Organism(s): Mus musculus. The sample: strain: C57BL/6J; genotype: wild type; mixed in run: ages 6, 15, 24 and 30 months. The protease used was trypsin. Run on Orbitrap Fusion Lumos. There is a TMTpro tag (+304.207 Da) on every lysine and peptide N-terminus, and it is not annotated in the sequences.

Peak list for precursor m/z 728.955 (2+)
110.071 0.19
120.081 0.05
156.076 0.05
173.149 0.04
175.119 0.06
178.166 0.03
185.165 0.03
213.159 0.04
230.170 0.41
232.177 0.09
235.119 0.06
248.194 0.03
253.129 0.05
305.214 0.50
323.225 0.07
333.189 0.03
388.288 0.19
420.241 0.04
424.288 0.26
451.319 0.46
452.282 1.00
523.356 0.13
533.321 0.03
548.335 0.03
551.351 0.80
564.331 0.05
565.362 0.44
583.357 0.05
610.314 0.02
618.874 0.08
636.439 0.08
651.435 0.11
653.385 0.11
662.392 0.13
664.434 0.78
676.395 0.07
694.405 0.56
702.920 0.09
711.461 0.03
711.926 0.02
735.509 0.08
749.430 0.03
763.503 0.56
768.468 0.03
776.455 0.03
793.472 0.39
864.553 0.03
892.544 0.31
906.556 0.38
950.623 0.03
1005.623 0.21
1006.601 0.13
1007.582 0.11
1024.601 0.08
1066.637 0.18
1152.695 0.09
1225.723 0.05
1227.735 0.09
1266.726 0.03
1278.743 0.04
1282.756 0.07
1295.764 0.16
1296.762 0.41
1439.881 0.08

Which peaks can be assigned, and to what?
451.319: y1 +K, 565.362: y2 +N, 694.405: y3 +E, 793.472: y4 +V, 906.556: y5 +L, 1005.623: y6 +V, 452.282: b1 +F, 551.351: b2 +V, 664.434: b3 +L, 763.503: b4 +V, 892.544: b5 +E, 548.335: y2-NH3, 676.395: y3-H2O, 424.288: a1, 523.356: a2, 636.439: a3, 735.509: a4, 864.553: a5, 185.165: internal-VL-CO, 213.159: internal-VL, 120.081: imm F, 305.214: intact tag

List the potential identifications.
FVLVENK - very strong

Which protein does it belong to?
Starch-binding domain-containing protein 1 (Stbd1, Q8C7E7), residues 303 to 309.

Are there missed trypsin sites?
No missed cleavages.

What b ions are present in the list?
b1, b2, b3, b4 and b5.